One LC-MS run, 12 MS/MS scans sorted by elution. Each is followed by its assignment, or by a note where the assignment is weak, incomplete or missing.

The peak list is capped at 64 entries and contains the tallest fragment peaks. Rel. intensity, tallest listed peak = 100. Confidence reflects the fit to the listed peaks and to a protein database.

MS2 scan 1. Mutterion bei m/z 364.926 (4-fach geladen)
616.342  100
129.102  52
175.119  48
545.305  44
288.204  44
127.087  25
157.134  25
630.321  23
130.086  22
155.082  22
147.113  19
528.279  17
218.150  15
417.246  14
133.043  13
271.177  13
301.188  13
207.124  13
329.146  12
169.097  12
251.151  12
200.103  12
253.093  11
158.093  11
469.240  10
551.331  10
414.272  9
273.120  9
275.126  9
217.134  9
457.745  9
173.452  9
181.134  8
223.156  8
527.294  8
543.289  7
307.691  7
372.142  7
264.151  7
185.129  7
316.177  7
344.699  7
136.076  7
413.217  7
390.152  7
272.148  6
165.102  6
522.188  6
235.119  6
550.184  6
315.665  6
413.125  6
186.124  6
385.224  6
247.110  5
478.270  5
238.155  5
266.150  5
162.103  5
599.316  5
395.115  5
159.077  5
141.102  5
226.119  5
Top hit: KGPFC[+57.0215]DHHLM[+15.9949]AK
Chance of being right: 0.90
Runners-up: none found
Modifications: carbamidomethylation on C5 and oxidation on M10
Bond coverage: 4 of 11
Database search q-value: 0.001
From protein: Small ribosomal subunit protein uS19 (rpsS, Q8RIF9)
Annotation:
ion	m/z
y1	147.113
y2	218.150
y4	478.270
b2	186.124
y1-H2O	129.102
y1-NH3	130.086
y3-CH4SO	301.188
y4-CH4SO	414.272
y5-CH4SO	551.331
b2-NH3	169.097
b3-NH3	266.150
b4-NH3	413.217
C(cam) immonium	133.043

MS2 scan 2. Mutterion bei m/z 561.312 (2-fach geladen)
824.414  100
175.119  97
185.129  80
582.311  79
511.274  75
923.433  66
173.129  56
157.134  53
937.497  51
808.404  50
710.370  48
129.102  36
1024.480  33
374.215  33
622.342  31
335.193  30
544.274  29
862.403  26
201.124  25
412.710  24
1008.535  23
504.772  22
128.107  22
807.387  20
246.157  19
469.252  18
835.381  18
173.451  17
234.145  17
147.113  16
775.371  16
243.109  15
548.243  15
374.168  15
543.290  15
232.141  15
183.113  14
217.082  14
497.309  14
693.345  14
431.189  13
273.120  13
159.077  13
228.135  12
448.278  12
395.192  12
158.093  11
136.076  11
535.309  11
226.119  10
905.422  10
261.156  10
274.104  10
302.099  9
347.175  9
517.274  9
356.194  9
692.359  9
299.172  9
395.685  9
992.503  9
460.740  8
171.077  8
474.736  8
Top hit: IALNQAHQAR
Chance of being right: 0.99
Runners-up: none found
Modifications: none
Bond coverage: 9 of 9
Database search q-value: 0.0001
From protein: Polyribonucleotide nucleotidyltransferase (pnp, Q8RIA1)
Annotation:
ion	m/z
y1	175.119
y2	246.157
y3	374.215
y4	511.274
y5	582.311
y6	710.370
y7	824.414
y7++	412.710
y8	937.497
y8++	469.252
y9	1008.535
y9++	504.772
b2	185.129
y1-NH3	158.093
y6-NH3	693.345
y6-NH3++	347.175
y7-NH3	807.387
y8-NH3++	460.740
a2	157.134
int(LN)	228.135
int(NQ)	243.109
int(ALN)	299.172
int(LNQ)	356.194

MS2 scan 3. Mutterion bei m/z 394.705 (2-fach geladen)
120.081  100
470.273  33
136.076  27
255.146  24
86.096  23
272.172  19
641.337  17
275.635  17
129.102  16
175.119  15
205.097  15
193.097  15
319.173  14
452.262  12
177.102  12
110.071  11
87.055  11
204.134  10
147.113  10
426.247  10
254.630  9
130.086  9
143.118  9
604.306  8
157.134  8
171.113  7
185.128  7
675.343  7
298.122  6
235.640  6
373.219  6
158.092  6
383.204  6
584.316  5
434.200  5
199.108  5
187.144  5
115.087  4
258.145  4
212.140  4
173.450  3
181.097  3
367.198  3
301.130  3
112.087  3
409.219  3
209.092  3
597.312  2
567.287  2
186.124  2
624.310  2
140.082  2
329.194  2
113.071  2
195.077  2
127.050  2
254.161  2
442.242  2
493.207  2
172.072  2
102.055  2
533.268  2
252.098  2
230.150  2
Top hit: FGNPTPR
Chance of being right: 0.99
Runners-up: none found
Modifications: none
Bond coverage: 6 of 6
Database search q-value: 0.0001
From protein: Dihydroorotate dehydrogenase B (NAD(+)), catalytic subunit (pyrD, Q8RG85)
Annotation:
ion	m/z
y1	175.119
y2	272.172
y3	373.219
y4	470.273
y4++	235.640
y5	584.316
y6	641.337
b2	205.097
y1-NH3	158.092
y2-H2O	254.161
y2-NH3	255.146
y4-H2O	452.262
y5-NH3	567.287
y6-NH3	624.310
b3-H2O	301.130
a2	177.102
int(PT-CO)	171.113
int(GN)	172.072
int(PT-H2O)	181.097
int(PT)	199.108
N immonium	87.055
R-NH3 immonium	112.087
F immonium	120.081

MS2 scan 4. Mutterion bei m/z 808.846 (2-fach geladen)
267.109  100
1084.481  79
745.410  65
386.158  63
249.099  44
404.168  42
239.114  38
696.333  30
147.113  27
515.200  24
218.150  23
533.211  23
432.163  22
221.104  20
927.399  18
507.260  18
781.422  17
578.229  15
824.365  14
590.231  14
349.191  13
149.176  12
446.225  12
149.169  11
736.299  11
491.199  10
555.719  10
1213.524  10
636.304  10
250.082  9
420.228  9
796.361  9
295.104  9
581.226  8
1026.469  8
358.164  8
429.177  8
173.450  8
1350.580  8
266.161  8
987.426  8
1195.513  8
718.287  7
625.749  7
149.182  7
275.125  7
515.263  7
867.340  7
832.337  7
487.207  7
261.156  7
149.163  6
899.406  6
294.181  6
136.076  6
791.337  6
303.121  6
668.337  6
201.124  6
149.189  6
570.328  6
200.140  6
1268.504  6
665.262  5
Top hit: EHHEPYGMESAMAK
Chance of being right: 0.99
Runners-up: none found
Modifications: none
Bond coverage: 11 of 13
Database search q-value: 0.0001
From protein: Rubredoxin (bcd, D5RDA0)
Annotation:
ion	m/z
y1	147.113
y2	218.150
y3	349.191
y4	420.228
y5	507.260
y6	636.304
y8	824.365
y9	987.426
y10	1084.481
y11	1213.524
y12	1350.580
b2	267.109
b3	404.168
b4	533.211
b8++	491.199
b9++	555.719
b11	1268.504
y2-H2O	200.140
y2-NH3	201.124
y11-H2O	1195.513
b2-H2O	249.099
b3-H2O	386.158
b4-H2O	515.200
b7-H2O	832.337
b10-H2O++	590.231
b11-H2O++	625.749
a2	239.114
int(HH)	275.125
int(PYGME)	578.229
int(PYGMES)	665.262
Y immonium	136.076

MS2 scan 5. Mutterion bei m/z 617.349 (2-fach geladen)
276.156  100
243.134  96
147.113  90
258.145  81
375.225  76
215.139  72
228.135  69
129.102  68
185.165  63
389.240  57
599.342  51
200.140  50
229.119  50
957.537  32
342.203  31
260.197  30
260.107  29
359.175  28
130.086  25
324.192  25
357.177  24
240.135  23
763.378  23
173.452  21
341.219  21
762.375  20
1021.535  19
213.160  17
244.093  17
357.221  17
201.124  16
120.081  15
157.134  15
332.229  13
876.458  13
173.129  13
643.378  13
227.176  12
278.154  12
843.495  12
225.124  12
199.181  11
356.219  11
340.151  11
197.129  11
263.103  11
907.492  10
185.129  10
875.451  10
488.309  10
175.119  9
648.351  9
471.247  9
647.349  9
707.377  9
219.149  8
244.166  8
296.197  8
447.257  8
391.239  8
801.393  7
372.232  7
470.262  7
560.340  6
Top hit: VINSIM[+15.9949]LDGKK
Chance of being right: 0.99
Runners-up: none found
Modifications: oxidation on M6
Bond coverage: 7 of 10
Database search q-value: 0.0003
From protein: Small ribosomal subunit protein uS7 (rpsG, Q8RIM0)
Annotation:
ion	m/z
y1	147.113
y3	332.229
y4	447.257
y5	560.340
y6	707.377
y8	907.492
y9	1021.535
b2	213.160
y1-H2O	129.102
y1-NH3	130.086
y6-CH4SO	643.378
y8-CH4SO	843.495
y9-CH4SO	957.537
a2	185.165

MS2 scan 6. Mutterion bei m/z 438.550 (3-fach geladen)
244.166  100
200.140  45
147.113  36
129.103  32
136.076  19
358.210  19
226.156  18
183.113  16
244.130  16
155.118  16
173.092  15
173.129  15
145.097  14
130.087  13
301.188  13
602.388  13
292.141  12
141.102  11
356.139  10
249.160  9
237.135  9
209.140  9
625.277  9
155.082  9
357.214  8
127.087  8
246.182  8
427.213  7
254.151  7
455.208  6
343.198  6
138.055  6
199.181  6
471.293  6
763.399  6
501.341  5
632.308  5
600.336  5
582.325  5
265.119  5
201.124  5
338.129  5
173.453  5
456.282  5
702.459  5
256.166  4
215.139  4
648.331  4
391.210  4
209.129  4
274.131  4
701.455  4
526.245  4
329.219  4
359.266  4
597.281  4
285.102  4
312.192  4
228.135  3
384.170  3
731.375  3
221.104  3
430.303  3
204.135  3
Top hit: NIAM[+15.9949]HVAAMDPK
Chance of being right: 0.90
Runners-up: none found
Modifications: oxidation on M4
Bond coverage: 5 of 11
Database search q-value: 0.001
From protein: Elongation factor Ts (tsf, Q8R600)
Annotation:
ion	m/z
y1	147.113
y2	244.166
y6	632.308
y7	731.375
b2	228.135
y1-H2O	129.103
y1-NH3	130.087
y2-H2O	226.156
a2	200.140
int(AM[+15.9949]H)	356.139
int(M[+15.9949]HV)	384.170
int(AM[+15.9949]HV)	455.208
Another precursor seems to contribute: ATVTAALVK (2+), giving b2 173.092, y2 246.182, y3 359.266, y4 430.303, y5 501.341, y6 602.388, y7 701.455

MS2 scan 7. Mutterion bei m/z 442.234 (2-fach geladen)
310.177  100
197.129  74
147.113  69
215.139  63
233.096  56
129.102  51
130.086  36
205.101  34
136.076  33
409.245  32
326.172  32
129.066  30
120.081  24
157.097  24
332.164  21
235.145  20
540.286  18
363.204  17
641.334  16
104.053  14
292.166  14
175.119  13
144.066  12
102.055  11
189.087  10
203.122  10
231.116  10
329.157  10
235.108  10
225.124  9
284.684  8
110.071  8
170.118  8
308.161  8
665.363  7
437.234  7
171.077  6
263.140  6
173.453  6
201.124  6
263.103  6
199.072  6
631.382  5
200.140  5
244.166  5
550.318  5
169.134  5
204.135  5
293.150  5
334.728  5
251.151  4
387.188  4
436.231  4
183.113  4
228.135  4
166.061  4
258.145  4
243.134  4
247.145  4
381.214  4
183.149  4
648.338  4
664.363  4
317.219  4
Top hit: EITMVYK
Chance of being right: 0.99
Runners-up: none found
Modifications: none
Bond coverage: 5 of 6
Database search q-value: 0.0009
From protein: Glucose-1-phosphate adenylyltransferase, GlgD subunit (glgD, D5RDM0)
Annotation:
ion	m/z
y1	147.113
y2	310.177
y3	409.245
y4	540.286
y5	641.334
b2	243.134
y1-H2O	129.102
y1-NH3	130.086
y2-H2O	292.166
y2-NH3	293.150
b2-H2O	225.124
b3-H2O	326.172
a1	102.055
a2	215.139
int(MV-CO)	203.122
int(TM-CO)	205.101
int(MV)	231.116
int(TM)	233.096
int(VY-CO)	235.145
int(VY)	263.140
int(TMV)	332.164
M immonium	104.053
Y immonium	136.076

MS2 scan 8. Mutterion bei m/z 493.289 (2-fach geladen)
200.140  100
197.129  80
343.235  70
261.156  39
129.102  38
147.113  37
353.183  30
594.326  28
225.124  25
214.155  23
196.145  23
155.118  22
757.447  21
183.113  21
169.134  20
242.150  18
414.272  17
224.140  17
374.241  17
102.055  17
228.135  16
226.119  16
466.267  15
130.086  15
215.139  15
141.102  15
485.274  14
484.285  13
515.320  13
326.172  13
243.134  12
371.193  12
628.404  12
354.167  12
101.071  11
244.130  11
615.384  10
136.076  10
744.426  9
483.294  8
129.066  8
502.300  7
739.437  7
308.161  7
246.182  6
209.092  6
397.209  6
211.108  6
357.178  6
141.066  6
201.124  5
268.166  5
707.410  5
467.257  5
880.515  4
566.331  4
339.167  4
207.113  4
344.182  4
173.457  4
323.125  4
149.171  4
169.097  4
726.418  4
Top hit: QLELQINK
Chance of being right: 0.99
Runners-up: none found
Modifications: none
Bond coverage: 6 of 7
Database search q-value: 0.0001
From protein: Uncharacterized protein (HMPREF0397_0561, D5RBH6)
Annotation:
ion	m/z
y1	147.113
y2	261.156
y3	374.241
y4	502.300
y5	615.384
y6	744.426
b2	242.150
b3	371.193
y1-H2O	129.102
y1-NH3	130.086
y2-NH3	244.130
y4-NH3	485.274
y6-H2O	726.418
b2-H2O	224.140
b2-NH3	225.124
b3-H2O	353.183
b3-NH3	354.167
b4-H2O	466.267
b5-H2O	594.326
b6-H2O	707.410
a1	101.071
a2	214.155
E immonium	102.055
Another precursor seems to contribute: NIELTAPVK (2+), giving b2 228.135, y2 246.182, y3 343.235, b3 357.178, y4 414.272, y5 515.320, y6 628.404, y7 757.447

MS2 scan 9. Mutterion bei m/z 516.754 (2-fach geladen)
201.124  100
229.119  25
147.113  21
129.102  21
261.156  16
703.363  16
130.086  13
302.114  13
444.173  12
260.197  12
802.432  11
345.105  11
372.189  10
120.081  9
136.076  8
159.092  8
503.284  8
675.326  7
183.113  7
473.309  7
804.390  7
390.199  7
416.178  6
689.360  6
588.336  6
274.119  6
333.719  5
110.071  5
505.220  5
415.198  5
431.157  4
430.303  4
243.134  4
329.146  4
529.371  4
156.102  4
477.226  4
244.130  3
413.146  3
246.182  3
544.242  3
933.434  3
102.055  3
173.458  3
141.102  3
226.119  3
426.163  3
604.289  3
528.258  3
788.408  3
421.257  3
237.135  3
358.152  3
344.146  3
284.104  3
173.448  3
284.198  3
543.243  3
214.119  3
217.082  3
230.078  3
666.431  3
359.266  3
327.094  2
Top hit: VEDWLENK
Chance of being right: 0.70
Runners-up: VEDWIENK (confidence 0.30)
The I/L forms fit the peaks equally well.
Annotation for the first candidate:
ion	m/z
y1	147.113
y2	261.156
y3	390.199
y4	503.284
y5	689.360
y6	804.390
y7	933.434
b2	229.119
b3	344.146
y1-H2O	129.102
y1-NH3	130.086
y2-NH3	244.130
y3-H2O	372.189
a2	201.124
int(LE)	243.134
int(DW-CO)	274.119
int(DW)	302.114
int(EDW-H2O)	413.146
int(DWL)	415.198
int(EDW)	431.157
int(EDWL)	544.242
E immonium	102.055
W immonium	159.092
Another precursor seems to contribute: FGYHVALVK (2+), giving y2 246.182, y3 359.266, y4 430.303, b4 505.220, y5 529.371, b5 604.289, y6 666.431, b6 675.326, b7 788.408

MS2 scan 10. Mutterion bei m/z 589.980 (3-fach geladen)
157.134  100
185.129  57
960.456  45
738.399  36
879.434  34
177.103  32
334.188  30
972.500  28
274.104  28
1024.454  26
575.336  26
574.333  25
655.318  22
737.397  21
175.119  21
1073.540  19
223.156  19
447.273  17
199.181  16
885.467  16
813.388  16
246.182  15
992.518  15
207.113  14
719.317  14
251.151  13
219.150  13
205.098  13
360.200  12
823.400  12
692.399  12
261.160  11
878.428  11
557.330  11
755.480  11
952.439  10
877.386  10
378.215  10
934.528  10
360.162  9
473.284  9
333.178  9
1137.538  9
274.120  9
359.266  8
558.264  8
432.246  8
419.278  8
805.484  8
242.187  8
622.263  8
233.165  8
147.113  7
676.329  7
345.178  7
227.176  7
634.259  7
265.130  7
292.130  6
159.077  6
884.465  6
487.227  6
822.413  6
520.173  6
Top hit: AIIPVHIFGTPANM[+15.9949]DR
Chance of being right: 0.90
Runners-up: none found
Modifications: oxidation on M14
Bond coverage: 7 of 15
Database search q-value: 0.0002
From protein: DegT/DnrJ/EryC1/StrS aminotransferase family protein (degT, D5RFH1)
Annotation:
ion	m/z
y1	175.119
y5	622.263
y6	719.317
y6++	360.162
y8	877.386
y9	1024.454
y10	1137.538
b2	185.129
y4-CH4SO	487.227
y5-CH4SO	558.264
y6-CH4SO	655.318
y8-CH4SO	813.388
y9-CH4SO	960.456
y10-CH4SO	1073.540
a2	157.134
parent++	884.465
int(PVH)	334.188
int(IPVH)	447.273

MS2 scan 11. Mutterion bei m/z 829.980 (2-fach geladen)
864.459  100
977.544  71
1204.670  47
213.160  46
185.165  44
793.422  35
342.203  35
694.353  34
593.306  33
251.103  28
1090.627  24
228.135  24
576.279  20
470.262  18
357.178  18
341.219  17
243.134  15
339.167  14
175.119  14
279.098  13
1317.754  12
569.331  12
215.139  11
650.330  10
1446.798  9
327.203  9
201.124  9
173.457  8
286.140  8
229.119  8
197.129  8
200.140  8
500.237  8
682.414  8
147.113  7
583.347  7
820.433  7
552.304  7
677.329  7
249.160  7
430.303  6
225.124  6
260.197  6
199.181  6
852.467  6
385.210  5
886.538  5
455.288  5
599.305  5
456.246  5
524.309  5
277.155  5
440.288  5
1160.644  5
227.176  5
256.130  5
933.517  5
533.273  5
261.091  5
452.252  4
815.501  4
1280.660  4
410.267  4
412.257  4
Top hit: VIEINLIAVTPGTYR
Chance of being right: 0.99
Runners-up: none found
Modifications: none
Bond coverage: 10 of 14
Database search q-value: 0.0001
From protein: Alpha-2-macroglobulin family protein (HMPREF0397_0223, D5RAI8)
Annotation:
ion	m/z
y1	175.119
y5	593.306
y6	694.353
y7	793.422
y8	864.459
y9	977.544
y10	1090.627
y11	1204.670
y12	1317.754
y13	1446.798
b2	213.160
b3	342.203
b4	455.288
b5	569.331
b6	682.414
y5-NH3	576.279
y6-NH3	677.329
b5-NH3	552.304
a2	185.165
int(LI-CO)	199.181
int(IN-CO)	200.140
int(VT)	201.124
int(IE-CO)	215.139
int(IE-H2O)	225.124
int(LI)	227.176
int(IN)	228.135
int(IE)	243.134
int(TPG)	256.130
int(EIN-H2O)	339.167
int(INL)	341.219
int(EIN)	357.178
int(NLIA)	412.257
int(IEIN)	470.262

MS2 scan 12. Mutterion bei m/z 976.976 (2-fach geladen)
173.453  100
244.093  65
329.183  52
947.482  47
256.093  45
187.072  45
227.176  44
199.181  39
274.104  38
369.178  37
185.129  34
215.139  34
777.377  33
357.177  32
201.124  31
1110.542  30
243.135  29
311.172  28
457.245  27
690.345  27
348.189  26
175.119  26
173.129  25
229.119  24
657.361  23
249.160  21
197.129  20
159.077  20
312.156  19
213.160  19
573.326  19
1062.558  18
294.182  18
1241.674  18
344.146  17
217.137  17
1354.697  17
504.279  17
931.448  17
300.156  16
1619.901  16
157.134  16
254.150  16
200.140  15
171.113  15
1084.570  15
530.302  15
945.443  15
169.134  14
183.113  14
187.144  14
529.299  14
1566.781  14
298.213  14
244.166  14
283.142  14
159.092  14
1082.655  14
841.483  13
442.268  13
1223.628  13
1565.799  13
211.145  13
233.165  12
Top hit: DASILDDLYGLSGEGVSNK
Chance of being right: 0.99
Runners-up: none found
Modifications: none
Bond coverage: 10 of 18
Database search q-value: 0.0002
From protein: Efflux ABC transporter, permease protein (HMPREF0397_0849, D5RCB4)
Annotation:
ion	m/z
y3	348.189
y5	504.279
y7	690.345
y8	777.377
y10	947.482
y11	1110.542
y12	1223.628
y15	1566.781
b2	187.072
b3	274.104
b3-H2O	256.093
b4-H2O	369.178
a2	159.077
int(GEG)	244.093
int(LDD)	344.146

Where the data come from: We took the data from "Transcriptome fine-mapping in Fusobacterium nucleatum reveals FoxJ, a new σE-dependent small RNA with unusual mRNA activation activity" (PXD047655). The sample originates from Fusobacterium nucleatum subsp. nucleatum ATCC 23726. Experimental condition: strain: ATCC 23726; material: cells; genome: NZ_CP028109.1. The digest was prepared with trypsin. Acquisition: HCD on Orbitrap Fusion.